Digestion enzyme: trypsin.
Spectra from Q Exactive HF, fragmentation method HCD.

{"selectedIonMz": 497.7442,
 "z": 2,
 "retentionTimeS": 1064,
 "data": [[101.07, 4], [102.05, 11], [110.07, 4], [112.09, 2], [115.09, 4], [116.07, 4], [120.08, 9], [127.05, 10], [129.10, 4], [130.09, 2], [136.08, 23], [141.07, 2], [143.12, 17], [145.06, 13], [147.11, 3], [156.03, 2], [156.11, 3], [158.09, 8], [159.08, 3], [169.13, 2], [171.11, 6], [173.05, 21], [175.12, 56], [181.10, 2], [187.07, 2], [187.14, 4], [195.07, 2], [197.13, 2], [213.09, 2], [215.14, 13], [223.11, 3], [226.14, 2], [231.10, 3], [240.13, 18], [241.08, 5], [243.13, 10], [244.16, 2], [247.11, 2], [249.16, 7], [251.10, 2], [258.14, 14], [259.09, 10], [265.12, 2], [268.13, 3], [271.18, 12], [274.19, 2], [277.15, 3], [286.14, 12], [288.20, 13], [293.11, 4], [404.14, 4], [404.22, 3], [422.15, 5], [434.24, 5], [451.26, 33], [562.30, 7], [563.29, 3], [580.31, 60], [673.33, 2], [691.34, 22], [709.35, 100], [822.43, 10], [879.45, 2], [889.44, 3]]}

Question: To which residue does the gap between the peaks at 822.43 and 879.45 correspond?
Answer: For a gap of 57.02, the match is glycine (G), with residue mass 57.02.

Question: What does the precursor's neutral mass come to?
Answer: Subtract 1.00728 from the m/z and multiply the result by 2: 993.474 Da.

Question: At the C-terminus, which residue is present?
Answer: Arginine [R].

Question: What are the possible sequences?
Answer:
1. DGLEEYIR (very strong, 99%)

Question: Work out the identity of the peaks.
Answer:
mz,ion
709.35,y5+
580.31,y4+
175.12,y1+
451.26,y3+
136.08,imm(Y)
691.34,y5-H2O+
173.05,b2+
143.12,int GL-CO
258.14,a3+
288.20,y2+
215.14,int LE-CO
145.06,a2+
286.14,b3+
271.18,y2-NH3+
102.05,imm(E)
243.13,int LE
822.43,y6+
259.09,int EE
158.09,y1-NH3+
562.30,y4-H2O+
249.16,int YI-CO
171.11,int GL
434.24,y3-NH3+
241.08,int EE-H2O
422.15,int EEY
404.14,int EEY-H2O
293.11,int EY
277.15,int YI
268.13,b3-H2O+
231.10,int EE-CO
112.09,imm(R-NH3)
265.12,int EY-CO
879.45,y7+